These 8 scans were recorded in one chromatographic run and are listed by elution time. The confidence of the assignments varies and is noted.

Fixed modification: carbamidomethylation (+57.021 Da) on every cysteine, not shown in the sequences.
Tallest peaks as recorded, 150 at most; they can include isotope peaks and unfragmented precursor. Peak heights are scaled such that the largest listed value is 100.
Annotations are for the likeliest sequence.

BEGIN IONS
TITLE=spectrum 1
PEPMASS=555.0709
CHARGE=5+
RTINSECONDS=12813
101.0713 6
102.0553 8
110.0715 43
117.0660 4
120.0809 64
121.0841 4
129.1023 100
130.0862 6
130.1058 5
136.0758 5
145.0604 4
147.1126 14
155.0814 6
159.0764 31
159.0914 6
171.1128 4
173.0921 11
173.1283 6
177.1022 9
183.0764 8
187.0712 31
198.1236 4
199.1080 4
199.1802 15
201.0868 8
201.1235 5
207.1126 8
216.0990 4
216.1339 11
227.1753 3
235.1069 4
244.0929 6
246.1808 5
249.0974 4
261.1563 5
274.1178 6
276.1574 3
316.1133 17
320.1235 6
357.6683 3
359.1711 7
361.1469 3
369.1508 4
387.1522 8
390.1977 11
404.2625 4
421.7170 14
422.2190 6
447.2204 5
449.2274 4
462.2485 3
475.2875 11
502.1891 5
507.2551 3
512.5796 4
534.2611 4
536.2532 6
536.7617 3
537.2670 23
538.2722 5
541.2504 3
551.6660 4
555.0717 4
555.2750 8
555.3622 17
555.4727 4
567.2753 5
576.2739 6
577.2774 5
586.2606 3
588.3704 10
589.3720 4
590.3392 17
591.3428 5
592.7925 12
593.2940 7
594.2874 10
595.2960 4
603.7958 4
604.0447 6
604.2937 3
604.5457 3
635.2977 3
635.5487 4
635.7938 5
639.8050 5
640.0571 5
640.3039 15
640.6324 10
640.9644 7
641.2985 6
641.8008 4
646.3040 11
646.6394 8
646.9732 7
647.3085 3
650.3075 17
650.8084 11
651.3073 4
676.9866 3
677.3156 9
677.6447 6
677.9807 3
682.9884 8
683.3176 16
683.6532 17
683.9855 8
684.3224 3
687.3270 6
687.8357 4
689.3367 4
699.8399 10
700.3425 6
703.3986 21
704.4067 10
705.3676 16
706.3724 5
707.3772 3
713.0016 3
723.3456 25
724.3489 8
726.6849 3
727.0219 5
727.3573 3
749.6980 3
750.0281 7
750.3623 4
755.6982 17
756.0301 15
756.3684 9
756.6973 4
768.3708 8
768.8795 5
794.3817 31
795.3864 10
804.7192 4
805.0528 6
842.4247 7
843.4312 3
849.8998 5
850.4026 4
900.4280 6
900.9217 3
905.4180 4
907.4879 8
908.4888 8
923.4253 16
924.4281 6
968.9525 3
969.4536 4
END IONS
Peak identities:
y1 +K: 147.11
y3 +TR: 404.26
y4 +W: 590.34
y5 +D: 705.37
y6 +H: 842.42
y6²⁺: 421.72
y8²⁺ +ND: 536.25
y9²⁺ +I: 592.79
y10²⁺ +D: 650.31
y11²⁺ +V: 699.84
y12²⁺ +H: 768.37
y12³⁺: 512.58
y13²⁺ +Y: 849.90
y14²⁺ +T: 900.43
y15²⁺ +H: 968.95
y15³⁺: 646.30
y17³⁺ +IQ: 726.68
y18³⁺ +S: 755.70
y19³⁺ +F: 804.72
b2 +SK: 216.13
b5 +GSF: 507.26
b6 +S: 594.29
b10²⁺: 537.27
b12²⁺ +YH: 687.33
b14²⁺ +VD: 794.38
y1-H2O: 129.10
y1-NH3: 130.09
b2-H2O: 198.12
b2-NH3: 199.11
b6-H2O: 576.27
precursor-NH3⁵⁺: 551.67
precursor⁵⁺: 555.07
internal GS-CO: 117.07
internal GS: 145.06
internal SI-CO: 173.13
internal SI: 201.12
internal SF-CO: 207.11
internal SF: 235.11
imm(Q): 101.07
imm(H): 110.07
imm(F): 120.08
imm(Y): 136.08
imm(W): 159.09
imm(F) isotope: 121.08
y1-H2O isotope: 130.11
y6²⁺ isotope: 422.22
precursor⁵⁺ isotope: 555.28
precursor⁵⁺ 2nd isotope: 555.47
y4 isotope: 591.34
y9²⁺ isotope: 593.29
b6 isotope: 595.30
y15³⁺ isotope: 646.64
y15³⁺ 2nd isotope: 646.97
y15³⁺ 3rd isotope: 647.31
y10²⁺ isotope: 650.81
y10²⁺ 2nd isotope: 651.31
y11²⁺ isotope: 700.34
y5 isotope: 706.37
y5 2nd isotope: 707.38
y17³⁺ isotope: 727.02
y17³⁺ 2nd isotope: 727.36
y18³⁺ isotope: 756.03
y18³⁺ 2nd isotope: 756.37
y18³⁺ 3rd isotope: 756.70
y12²⁺ isotope: 768.88
y19³⁺ isotope: 805.05
y6 isotope: 843.43
y13²⁺ isotope: 850.40
y14²⁺ isotope: 900.92
y15²⁺ isotope: 969.45
Sequence: SKGSFSIQHTYHVDINDHDWTRK (0.99)

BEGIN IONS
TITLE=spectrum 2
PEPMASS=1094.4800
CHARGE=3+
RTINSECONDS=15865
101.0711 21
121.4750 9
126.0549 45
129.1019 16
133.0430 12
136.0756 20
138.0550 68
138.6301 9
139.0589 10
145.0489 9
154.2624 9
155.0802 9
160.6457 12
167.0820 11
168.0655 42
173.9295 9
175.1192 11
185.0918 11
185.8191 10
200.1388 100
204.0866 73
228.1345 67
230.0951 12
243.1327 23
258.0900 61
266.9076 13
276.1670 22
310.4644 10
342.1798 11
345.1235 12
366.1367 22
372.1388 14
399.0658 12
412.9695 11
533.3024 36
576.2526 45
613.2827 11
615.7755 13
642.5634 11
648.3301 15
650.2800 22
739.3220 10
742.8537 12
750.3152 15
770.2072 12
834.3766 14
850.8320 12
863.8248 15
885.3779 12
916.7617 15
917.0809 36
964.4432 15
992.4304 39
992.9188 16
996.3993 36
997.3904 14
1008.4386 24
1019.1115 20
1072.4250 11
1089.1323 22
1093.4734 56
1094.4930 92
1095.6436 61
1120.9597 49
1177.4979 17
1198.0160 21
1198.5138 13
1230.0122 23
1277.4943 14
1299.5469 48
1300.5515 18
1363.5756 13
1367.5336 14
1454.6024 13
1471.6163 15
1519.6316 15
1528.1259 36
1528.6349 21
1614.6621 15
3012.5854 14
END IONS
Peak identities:
y1 +R: 175.12
y2 +T: 276.17
y4 +KE: 533.30
y5 +D: 648.33
y8 +CAE: 1008.44
y10 +YQ: 1299.55
y10²⁺: 650.28
b2 +NL: 228.13
b3 +N: 342.18
y14-H2O²⁺: 834.38
a2: 200.14
imm(Q): 101.07
imm(C(cam)): 133.04
imm(Y): 136.08
y10 isotope: 1300.55
Sequence: NLNSENEQLQEHCAMAIYQCAEDKETR (0.90)

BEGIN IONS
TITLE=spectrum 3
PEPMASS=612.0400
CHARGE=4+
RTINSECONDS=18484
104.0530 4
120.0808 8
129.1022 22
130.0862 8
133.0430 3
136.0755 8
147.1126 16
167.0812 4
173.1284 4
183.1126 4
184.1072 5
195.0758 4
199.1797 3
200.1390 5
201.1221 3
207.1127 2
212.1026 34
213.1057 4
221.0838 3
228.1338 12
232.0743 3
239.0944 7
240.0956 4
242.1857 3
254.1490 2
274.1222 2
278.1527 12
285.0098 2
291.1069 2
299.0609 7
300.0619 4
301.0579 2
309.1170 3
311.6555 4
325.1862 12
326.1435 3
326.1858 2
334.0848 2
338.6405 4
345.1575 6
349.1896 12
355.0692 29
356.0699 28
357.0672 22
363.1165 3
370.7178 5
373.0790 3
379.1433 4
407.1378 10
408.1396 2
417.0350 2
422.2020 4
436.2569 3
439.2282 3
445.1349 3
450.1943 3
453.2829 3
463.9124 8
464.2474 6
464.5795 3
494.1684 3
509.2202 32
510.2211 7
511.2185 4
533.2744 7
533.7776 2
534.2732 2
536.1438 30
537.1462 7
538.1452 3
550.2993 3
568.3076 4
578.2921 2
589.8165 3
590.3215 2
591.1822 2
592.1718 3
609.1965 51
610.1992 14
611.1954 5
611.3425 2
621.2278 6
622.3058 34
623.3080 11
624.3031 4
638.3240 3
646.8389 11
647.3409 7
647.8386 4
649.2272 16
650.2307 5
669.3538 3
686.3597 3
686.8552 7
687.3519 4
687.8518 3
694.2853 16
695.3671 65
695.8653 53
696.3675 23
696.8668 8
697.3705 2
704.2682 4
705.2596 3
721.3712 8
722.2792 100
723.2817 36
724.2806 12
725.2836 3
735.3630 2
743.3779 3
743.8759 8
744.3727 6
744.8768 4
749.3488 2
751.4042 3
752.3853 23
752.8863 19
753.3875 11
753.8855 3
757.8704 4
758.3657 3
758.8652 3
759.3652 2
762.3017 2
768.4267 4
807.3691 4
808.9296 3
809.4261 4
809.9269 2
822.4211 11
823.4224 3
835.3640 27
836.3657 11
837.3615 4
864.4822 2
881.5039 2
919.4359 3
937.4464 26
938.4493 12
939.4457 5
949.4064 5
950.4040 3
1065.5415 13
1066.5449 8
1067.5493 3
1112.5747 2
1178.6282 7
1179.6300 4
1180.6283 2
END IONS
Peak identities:
y1 +K: 147.11
y2 +M: 278.15
y3 +A: 349.19
y4 +C: 509.22
y5 +I: 622.31
y5²⁺: 311.66
y6 +V: 721.37
y7 +T: 822.42
y8 +D: 937.45
y9 +K: 1065.54
y9²⁺: 533.27
y10 +L: 1178.63
y10²⁺: 589.82
y11²⁺ +N: 646.84
y12²⁺ +P: 695.37
y12³⁺: 463.91
y13²⁺ +N: 752.39
y14²⁺ +L: 808.93
y1-H2O: 129.10
y1-NH3: 130.09
y8-H2O: 919.44
y11-NH3²⁺: 638.32
y12-H2O²⁺: 686.36
y12-NH3²⁺: 686.86
y13-H2O²⁺: 743.38
y13-NH3²⁺: 743.88
internal LNP: 325.19
internal NPN: 326.14
internal ICA: 345.16
internal CAM: 363.12
internal LNPN: 439.23
internal PNLK: 453.28
internal PNLKD: 568.31
internal PNLKDT: 669.35
imm(M): 104.05
imm(C(cam)): 133.04
imm(Y): 136.08
y12³⁺ isotope: 464.25
y12³⁺ 2nd isotope: 464.58
y4 isotope: 510.22
y9²⁺ isotope: 533.78
y10²⁺ isotope: 590.32
y5 isotope: 623.31
y11²⁺ isotope: 647.34
y11²⁺ 2nd isotope: 647.84
y12-NH3²⁺ isotope: 687.35
y12-NH3²⁺ 2nd isotope: 687.85
y12²⁺ isotope: 695.87
y12²⁺ 2nd isotope: 696.37
y12²⁺ 3rd isotope: 696.87
y13-NH3²⁺ isotope: 744.37
y13-NH3²⁺ 2nd isotope: 744.88
y13²⁺ isotope: 752.89
y13²⁺ 2nd isotope: 753.39
y13²⁺ 3rd isotope: 753.89
y14²⁺ isotope: 809.43
y14²⁺ 2nd isotope: 809.93
y7 isotope: 823.42
y8 isotope: 938.45
y8 2nd isotope: 939.45
y9 isotope: 1066.54
y9 2nd isotope: 1067.55
y10 isotope: 1179.63
y10 2nd isotope: 1180.63
Sequence: (carb)-M(ox)YCSDLLNPNLKDTVICAMK (0.99)

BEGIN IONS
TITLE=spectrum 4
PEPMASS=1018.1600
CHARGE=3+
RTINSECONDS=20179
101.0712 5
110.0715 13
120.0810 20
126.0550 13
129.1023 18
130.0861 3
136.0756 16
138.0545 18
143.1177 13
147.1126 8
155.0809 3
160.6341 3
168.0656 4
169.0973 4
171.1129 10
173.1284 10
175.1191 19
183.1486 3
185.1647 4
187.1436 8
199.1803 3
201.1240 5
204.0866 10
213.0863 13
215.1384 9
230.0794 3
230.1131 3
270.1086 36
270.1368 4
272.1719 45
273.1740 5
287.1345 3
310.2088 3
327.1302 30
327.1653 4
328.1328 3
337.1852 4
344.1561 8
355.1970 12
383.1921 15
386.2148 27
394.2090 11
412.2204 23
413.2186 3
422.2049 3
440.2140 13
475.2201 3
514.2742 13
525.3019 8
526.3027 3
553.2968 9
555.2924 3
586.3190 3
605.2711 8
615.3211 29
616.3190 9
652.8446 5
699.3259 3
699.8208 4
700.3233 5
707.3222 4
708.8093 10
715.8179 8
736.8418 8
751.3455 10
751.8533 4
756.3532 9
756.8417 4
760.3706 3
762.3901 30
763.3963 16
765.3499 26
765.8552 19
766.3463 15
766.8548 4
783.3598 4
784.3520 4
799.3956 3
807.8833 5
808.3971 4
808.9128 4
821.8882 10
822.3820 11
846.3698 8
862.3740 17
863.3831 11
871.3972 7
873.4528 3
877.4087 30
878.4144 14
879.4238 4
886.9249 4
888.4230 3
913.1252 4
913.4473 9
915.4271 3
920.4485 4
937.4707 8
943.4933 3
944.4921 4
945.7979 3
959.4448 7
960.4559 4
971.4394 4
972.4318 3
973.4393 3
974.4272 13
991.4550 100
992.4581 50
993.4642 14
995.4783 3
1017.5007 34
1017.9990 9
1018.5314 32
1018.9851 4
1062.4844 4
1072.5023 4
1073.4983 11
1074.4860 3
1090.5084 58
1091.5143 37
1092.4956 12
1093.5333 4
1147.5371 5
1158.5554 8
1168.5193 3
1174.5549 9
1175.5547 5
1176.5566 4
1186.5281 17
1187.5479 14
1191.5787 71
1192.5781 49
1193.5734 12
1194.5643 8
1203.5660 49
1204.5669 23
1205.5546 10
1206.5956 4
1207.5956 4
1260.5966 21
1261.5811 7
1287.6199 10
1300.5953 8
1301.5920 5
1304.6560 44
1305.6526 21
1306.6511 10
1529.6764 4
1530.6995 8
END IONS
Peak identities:
y1 +R: 175.12
y2 +P: 272.17
y3 +N: 386.21
y4 +Q: 514.27
y5 +T: 615.32
y6 +F: 762.39
y7 +D: 877.41
y8 +N: 991.46
y10 +TV: 1191.58
y11 +I: 1304.66
y8-H2O: 973.44
y8-NH3: 974.43
y9-NH3: 1073.50
y10-NH3: 1174.55
y11-NH3: 1287.62
internal IG-CO: 143.12
internal GP: 155.08
internal IG: 171.11
internal TV-CO: 173.13
internal IT-CO: 187.14
internal TV: 201.12
internal PD: 213.09
internal IT: 215.14
internal ND: 230.08
internal TQ: 230.11
internal GPD: 270.11
internal GPDG: 327.13
internal TQN: 344.16
internal IGPD: 383.19
imm(Q): 101.07
imm(F): 120.08
imm(Y): 136.08
y2 isotope: 273.17
internal GPDG isotope: 328.13
y5 isotope: 616.32
y6 isotope: 763.40
y7 isotope: 878.41
y7 2nd isotope: 879.42
y8 isotope: 992.46
y8 2nd isotope: 993.46
y10-NH3 isotope: 1175.55
y10-NH3 2nd isotope: 1176.56
y10 isotope: 1192.58
y10 2nd isotope: 1193.57
y11 isotope: 1305.65
y11 2nd isotope: 1306.65
Sequence: (ac)-MLNYM(ox)EQEVIGPDGIITVNDFTQNPR (0.80); (ac)-M(ox)LNYMEQEVIGPDGIITVNDFTQNPR (0.10)

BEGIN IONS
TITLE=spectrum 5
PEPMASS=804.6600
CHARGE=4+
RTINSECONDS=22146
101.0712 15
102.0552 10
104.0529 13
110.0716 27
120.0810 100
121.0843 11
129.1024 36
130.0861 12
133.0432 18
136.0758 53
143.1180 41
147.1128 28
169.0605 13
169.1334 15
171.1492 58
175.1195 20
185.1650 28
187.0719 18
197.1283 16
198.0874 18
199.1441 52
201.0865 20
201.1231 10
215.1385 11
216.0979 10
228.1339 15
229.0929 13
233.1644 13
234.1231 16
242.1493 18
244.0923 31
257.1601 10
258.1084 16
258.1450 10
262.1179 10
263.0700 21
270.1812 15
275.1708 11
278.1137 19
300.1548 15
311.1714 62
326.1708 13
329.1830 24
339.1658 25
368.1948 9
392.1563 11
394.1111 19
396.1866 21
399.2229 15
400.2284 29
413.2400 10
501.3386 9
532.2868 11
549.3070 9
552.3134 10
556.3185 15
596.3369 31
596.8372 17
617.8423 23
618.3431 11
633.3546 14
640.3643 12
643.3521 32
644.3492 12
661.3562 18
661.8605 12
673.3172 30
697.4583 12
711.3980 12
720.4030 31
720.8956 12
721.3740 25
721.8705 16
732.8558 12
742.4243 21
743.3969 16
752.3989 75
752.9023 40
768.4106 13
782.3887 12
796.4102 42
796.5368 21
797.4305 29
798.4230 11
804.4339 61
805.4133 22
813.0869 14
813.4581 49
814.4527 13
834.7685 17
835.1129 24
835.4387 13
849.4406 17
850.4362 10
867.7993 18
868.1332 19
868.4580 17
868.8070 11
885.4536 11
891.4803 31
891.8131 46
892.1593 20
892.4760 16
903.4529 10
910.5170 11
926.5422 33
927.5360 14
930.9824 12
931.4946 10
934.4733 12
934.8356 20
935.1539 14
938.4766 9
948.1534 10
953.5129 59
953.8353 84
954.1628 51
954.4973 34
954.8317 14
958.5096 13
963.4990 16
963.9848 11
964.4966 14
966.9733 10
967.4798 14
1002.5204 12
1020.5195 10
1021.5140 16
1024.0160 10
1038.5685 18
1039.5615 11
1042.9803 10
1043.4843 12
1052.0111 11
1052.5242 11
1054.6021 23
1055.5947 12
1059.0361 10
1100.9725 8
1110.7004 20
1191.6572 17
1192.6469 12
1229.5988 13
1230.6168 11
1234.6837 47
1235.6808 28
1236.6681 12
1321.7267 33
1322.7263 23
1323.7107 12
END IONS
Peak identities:
y1 +R: 175.12
y3 +PQ: 400.23
y5 +GV: 556.32
y6 +S: 643.35
y7 +V: 742.42
y8 +A: 813.46
y9 +L: 926.54
y10 +Q: 1054.60
y11 +H: 1191.66
y11²⁺: 596.34
y23³⁺: 834.77
y24³⁺ +V: 867.80
y25³⁺ +A: 891.48
y27³⁺ +GE: 953.51
b2 +EG: 187.07
b3 +G: 244.09
b2-H2O: 169.06
b4-H2O: 339.17
b5-H2O: 396.19
a1: 102.06
a3: 216.10
internal GGI: 228.13
internal AAV: 242.15
internal GEA: 258.11
internal AVS: 258.15
internal IGE: 300.15
internal PDI: 326.17
internal AAVS: 329.18
imm(Q): 101.07
imm(H): 110.07
imm(C(cam)): 133.04
y11²⁺ isotope: 596.84
y24³⁺ isotope: 868.13
y25³⁺ isotope: 891.81
Sequence: EGGIGEAVCAAVSREPDILVHQLAVSGVPQR isolated at M+1 (0.90)

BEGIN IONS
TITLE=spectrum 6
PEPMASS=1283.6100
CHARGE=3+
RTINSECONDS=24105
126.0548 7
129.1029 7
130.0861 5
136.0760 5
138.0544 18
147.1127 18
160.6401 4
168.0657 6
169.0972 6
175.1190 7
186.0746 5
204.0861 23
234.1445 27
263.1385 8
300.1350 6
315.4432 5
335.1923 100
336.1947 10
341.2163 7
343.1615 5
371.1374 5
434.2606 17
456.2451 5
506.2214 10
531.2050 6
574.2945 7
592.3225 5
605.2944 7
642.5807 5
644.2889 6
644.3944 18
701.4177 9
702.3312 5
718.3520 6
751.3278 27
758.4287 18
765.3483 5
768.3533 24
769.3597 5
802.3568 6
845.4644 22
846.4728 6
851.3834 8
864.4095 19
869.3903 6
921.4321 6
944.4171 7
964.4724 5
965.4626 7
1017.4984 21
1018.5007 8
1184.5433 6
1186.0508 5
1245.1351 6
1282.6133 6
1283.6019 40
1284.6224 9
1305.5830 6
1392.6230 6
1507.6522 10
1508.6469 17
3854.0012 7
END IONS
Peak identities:
y1 +K: 147.11
y2 +S: 234.14
y3 +T: 335.19
y4 +V: 434.26
y6 +PL: 644.39
y7 +G: 701.42
y8 +G: 758.43
y9 +S: 845.46
y14: 1392.62
y15 +D: 1507.65
b2 +YV: 263.14
b6: 768.35
y1-H2O: 129.10
y1-NH3: 130.09
y19-H2O²⁺: 944.42
b6-NH3: 751.33
b7-NH3: 864.41
b8-H2O: 964.47
b8-NH3: 965.46
internal PA: 169.10
internal PAM: 300.14
internal NLI: 341.22
internal DNL: 343.16
internal DNLI: 456.25
internal YDNL: 506.22
internal PAMICA: 644.29
imm(Y): 136.08
y3 isotope: 336.19
b6 isotope: 769.36
y9 isotope: 846.47
y15 isotope: 1508.65
Sequence: YVYDNLITPAMICAGFLQGNVDSCQGDSGGPLVTSK isolated at M+1 (0.85)

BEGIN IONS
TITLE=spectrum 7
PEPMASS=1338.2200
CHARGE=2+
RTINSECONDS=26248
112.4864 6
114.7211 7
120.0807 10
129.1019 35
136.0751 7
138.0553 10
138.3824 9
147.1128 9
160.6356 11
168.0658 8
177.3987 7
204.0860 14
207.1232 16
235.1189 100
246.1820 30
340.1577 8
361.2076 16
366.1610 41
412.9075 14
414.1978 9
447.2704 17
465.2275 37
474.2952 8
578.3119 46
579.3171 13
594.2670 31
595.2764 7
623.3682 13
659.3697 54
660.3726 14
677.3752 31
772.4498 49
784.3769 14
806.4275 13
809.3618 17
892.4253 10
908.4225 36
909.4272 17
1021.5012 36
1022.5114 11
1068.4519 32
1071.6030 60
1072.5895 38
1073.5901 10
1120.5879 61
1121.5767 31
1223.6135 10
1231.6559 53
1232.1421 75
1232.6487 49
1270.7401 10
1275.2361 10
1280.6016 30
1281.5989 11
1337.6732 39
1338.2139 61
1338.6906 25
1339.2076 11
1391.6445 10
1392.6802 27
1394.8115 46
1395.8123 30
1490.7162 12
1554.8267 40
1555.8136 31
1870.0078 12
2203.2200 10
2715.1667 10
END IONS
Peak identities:
y1 +K: 147.11
y2 +V: 246.18
y3 +D: 361.21
y4 +L: 474.30
y6 +GQ: 659.37
y7 +L: 772.45
y10 +GEI: 1071.60
y13 +PLI: 1394.81
y14 +C: 1554.83
y22²⁺: 1231.66
b4: 447.27
b5 +M: 578.31
b6 +V: 677.38
b7 +E: 806.43
b9 +SQ: 1021.50
b10 +V: 1120.59
b11 +C: 1280.60
y1-H2O: 129.10
internal PH-CO: 207.12
internal PH: 235.12
internal PHM: 366.16
internal GQLD: 414.20
internal PHMV: 465.23
internal PHMVE: 594.27
b5 isotope: 579.32
y6 isotope: 660.37
b9 isotope: 1022.51
b11 isotope: 1281.60
y13 isotope: 1395.81
Sequence: VLPHMVESQVCPLIGEILGQLDVK isolated at M+1 (0.90)

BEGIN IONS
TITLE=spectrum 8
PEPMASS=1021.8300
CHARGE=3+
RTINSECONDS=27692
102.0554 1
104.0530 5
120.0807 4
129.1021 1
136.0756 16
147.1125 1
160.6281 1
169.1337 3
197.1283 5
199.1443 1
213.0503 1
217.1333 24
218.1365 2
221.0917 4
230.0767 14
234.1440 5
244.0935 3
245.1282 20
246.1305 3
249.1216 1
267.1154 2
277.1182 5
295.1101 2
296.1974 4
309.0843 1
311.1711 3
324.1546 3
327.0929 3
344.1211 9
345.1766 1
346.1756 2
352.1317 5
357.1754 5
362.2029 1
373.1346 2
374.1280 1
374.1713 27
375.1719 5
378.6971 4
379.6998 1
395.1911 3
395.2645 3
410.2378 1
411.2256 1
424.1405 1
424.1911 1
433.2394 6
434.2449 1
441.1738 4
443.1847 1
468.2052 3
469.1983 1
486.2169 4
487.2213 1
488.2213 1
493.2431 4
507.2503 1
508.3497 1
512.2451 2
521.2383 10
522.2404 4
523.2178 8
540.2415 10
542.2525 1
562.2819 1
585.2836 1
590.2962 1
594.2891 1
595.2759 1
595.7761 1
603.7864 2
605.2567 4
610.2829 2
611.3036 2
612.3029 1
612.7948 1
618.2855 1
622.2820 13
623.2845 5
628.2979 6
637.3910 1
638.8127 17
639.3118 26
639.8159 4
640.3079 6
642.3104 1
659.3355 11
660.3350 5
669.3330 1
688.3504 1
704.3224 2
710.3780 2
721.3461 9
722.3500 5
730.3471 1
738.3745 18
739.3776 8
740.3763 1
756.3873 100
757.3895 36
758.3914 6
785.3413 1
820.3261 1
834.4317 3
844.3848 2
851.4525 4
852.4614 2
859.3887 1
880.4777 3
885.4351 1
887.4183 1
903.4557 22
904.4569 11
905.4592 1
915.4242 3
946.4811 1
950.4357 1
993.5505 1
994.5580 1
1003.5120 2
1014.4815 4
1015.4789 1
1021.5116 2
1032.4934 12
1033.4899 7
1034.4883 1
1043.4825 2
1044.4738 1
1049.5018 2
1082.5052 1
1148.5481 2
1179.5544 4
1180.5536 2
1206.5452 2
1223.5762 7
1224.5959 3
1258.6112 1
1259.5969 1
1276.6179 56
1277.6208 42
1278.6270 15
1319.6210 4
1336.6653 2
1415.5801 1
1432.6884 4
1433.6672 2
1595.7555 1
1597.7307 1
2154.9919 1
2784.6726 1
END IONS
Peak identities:
y1 +K: 147.11
y2 +S: 234.14
y3 +Q: 362.20
y4 +A: 433.24
y5 +E: 562.28
y6 +P: 659.34
y7 +P: 756.39
y7²⁺: 378.70
y8 +F: 903.46
y9 +E: 1032.49
y10 +F: 1179.55
y10²⁺: 590.30
y11 +P: 1276.62
y11²⁺: 638.81
y12²⁺ +V: 688.35
y13 +G: 1432.69
y14 +Y: 1595.76
b2 +DN: 230.08
b3 +N: 344.12
b4 +P: 441.17
b5 +V: 540.24
b6 +V: 639.31
b7 +V: 738.37
b8 +L: 851.45
b11 +ENE: 1223.58
b12 +L: 1336.67
y1-H2O: 129.10
y3-NH3: 345.18
y6-NH3: 642.31
y8-H2O: 885.44
y9-H2O: 1014.48
y11-H2O: 1258.61
y11-NH3: 1259.60
b2-NH3: 213.05
b3-NH3: 327.09
b4-NH3: 424.14
b5-NH3: 523.22
b6-NH3: 622.28
b7-NH3: 721.35
b8-NH3: 834.43
b11-NH3: 1206.55
a5: 512.25
a7: 710.38
internal PV-CO: 169.13
internal PV: 197.13
internal VV: 199.14
internal PF-CO: 217.13
internal YG: 221.09
internal EN: 244.09
internal PF: 245.13
internal FE-CO: 249.12
internal MY-CO: 267.12
internal FE: 277.12
internal MY: 295.11
internal PVV: 296.20
internal NPV: 311.17
internal PPE: 324.15
internal MYG: 352.13
internal LEN: 357.18
internal ENE: 373.13
internal ELM: 374.17
internal PPEA: 395.19
internal PVVV: 395.26
internal NPVV: 410.24
internal LENE: 486.22
internal PVVVL: 508.35
internal PFEF: 521.24
internal PPEAQS: 610.28
internal PVVVLE: 637.39
imm(E): 102.06
imm(M): 104.05
imm(F): 120.08
imm(Y): 136.08
internal PF-CO isotope: 218.14
internal PF isotope: 246.13
internal ELM isotope: 375.17
y4 isotope: 434.24
internal LENE isotope: 487.22
internal PFEF isotope: 522.24
b6-NH3 isotope: 623.28
y6 isotope: 660.34
b7-NH3 isotope: 722.35
b7 isotope: 739.38
b7 2nd isotope: 740.38
y7 isotope: 757.39
y7 2nd isotope: 758.39
b8 isotope: 852.46
y8 isotope: 904.46
y8 2nd isotope: 905.46
y9-H2O isotope: 1015.48
y9 isotope: 1033.49
y9 2nd isotope: 1034.49
y10 isotope: 1180.55
y11 isotope: 1277.62
y11 2nd isotope: 1278.63
Sequence: DNNPVVVLENELMYGVPFEFPPEAQSK isolated at M+1 (0.80); DNNPVVVLEN(deam)ELMYGVPFEFPPEAQSK (0.05)

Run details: Sample: Homo sapiens. Experimental condition: material: ejaculated spermatozoa. Digested with trypsin. Ions fragmented via HCD.